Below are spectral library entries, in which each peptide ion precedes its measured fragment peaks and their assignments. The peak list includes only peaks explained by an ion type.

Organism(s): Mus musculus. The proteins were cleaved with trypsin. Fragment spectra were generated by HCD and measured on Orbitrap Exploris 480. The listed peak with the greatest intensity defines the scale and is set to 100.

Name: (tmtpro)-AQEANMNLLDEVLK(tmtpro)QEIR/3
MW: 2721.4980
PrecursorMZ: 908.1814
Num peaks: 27
101.072 20 Q immonium
102.056 18 E immonium
104.054 26 M immonium
175.120 100 y1
215.140 18 internal EI-CO
243.135 34 internal EI
288.204 62 y2
305.215 67 whole tag
348.257 23 a1
376.253 69 b1
504.313 48 b2
545.307 39 y4
633.356 73 b3
659.908 58 y8++
704.394 55 b4
818.437 100 b5
949.477 29 b6
977.613 27 y5
1063.522 44 b7
1090.696 39 y6
1176.609 18 b8
1189.765 26 y7
1318.808 47 y8
1433.835 66 y9
1546.920 51 y10
1659.999 19 y11
1774.046 25 y12
Posterior probability: 0.99

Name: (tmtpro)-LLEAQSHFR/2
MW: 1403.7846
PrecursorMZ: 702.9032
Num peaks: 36
110.072 77 H immonium
112.088 7 R-NH3 immonium
158.093 10 y1-NH3
175.120 65 y1
197.104 10 internal SH-CO
225.099 23 internal SH
257.141 8 internal HF-CO
285.136 17 internal HF
305.162 14 y2-NH3
305.215 25 whole tag
322.188 24 y2
372.168 12 internal SHF
390.304 28 a1
418.300 54 b1
442.221 30 y3-NH3
459.248 27 y3
529.253 17 y4-NH3
531.385 23 b2
533.307 8 b7-H2O++
542.313 8 b7++
546.281 20 y4
657.313 10 y5-NH3
660.429 42 b3
674.340 11 y5
693.898 8 prec-H2O++
694.391 19 prec-NH3++
728.351 21 y6-NH3
731.467 22 b4
745.378 100 y6
857.393 8 y7-NH3
859.526 25 b5
874.421 28 y7
928.547 17 b6-H2O
946.558 31 b6
970.478 11 y8-NH3
987.505 56 y8
Posterior probability: 0.99

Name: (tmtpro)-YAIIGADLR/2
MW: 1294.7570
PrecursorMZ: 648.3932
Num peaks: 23
112.088 4 R-NH3 immonium
136.076 7 Y immonium
157.109 2 y1-H2O
158.093 7 y1-NH3
175.120 34 y1
244.094 2 internal GAD
271.177 7 y2-NH3
288.204 100 y2
305.215 15 whole tag
357.178 3 internal IGAD
386.205 2 y3-NH3
440.284 4 a1
468.279 12 b1
514.264 2 y5-NH3
531.291 2 y5
539.317 19 b2
624.406 3 a3
644.375 2 y6
652.402 21 b3
765.488 5 b4
822.506 3 b5
828.498 4 y8
1008.573 7 b7
Posterior probability: 0.90

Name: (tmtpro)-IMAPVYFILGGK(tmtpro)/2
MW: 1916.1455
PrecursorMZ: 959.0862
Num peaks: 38
120.082 12 F immonium
136.076 15 Y immonium
169.134 8 internal PV-CO
197.129 11 internal PV
283.145 3 internal YF-CO
305.215 37 whole tag
311.140 7 internal YF
360.193 19 internal PVY
390.305 40 a1
418.300 85 b1
424.225 5 internal YFI
451.322 24 y1
507.262 21 internal PVYF
508.344 22 y2
521.347 6 a2
548.338 7 y3-NH3
549.342 91 b2
565.366 60 y3
592.384 14 a3
620.348 11 internal PVYFI
620.379 100 b3
678.451 42 y4
717.433 6 b4
733.432 3 internal PVYFIL
788.507 9 a5
791.536 17 y5
816.502 31 b5
938.605 14 y6
951.571 7 a6
979.566 27 b6
1098.640 7 a7
1101.669 13 y7
1126.635 22 b7
1239.718 11 b8
1297.790 16 y9
1352.803 4 b9
1368.828 4 y10
1499.870 4 y11
Posterior probability: 0.99